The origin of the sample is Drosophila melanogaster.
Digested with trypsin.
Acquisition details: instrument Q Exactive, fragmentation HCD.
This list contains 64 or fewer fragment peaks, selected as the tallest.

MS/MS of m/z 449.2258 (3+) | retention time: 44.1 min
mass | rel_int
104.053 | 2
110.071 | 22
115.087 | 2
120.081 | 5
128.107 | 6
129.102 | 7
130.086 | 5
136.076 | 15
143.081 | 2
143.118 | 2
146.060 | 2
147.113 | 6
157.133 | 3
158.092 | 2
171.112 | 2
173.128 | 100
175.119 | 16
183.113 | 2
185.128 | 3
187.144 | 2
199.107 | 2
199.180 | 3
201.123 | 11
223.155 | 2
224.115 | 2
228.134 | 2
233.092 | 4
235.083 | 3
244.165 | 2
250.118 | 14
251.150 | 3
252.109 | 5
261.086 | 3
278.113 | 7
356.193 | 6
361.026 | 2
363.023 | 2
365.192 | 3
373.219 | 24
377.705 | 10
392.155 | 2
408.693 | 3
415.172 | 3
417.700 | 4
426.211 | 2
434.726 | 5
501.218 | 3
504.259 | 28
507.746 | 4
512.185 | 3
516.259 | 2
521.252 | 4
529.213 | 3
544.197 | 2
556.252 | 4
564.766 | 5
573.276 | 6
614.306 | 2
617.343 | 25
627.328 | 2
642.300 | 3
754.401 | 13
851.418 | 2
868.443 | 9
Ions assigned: 104.05 -> imm. M; 110.07 -> imm. H; 136.08 -> imm. Y; 158.09 -> y1-NH3; 171.11 -> PT-CO internal; 173.13 -> a2; 175.12 -> y1; 183.11 -> b2-H2O; 199.11 -> PT internal; 201.12 -> b2; 223.16 -> HL-CO internal; 224.12 -> NH-CO internal; 228.13 -> LN internal; 250.12 -> NY-CO internal; 251.15 -> HL internal; 252.11 -> NH internal; 278.11 -> NY internal; 356.19 -> y3-NH3; 365.19 -> NHL internal; 373.22 -> y3; 377.71 -> y6²⁺; 392.16 -> NYN internal; 415.17 -> YNH internal; 426.21 -> y7-NH3²⁺; 434.73 -> y7²⁺; 504.26 -> y4; 507.75 -> y8-NH3²⁺; 516.26 -> y8²⁺; 529.21 -> NYNH internal; 564.77 -> y9-NH3²⁺; 573.28 -> y9²⁺; 617.34 -> y5; 754.40 -> y6; 851.42 -> y7-NH3; 868.44 -> y7
Proposed sequence: SLNYNHLMPTR
Conf.: near certain, 99%
Monoisotopic mass: 1344.6609 Da; Matched intensity: 80%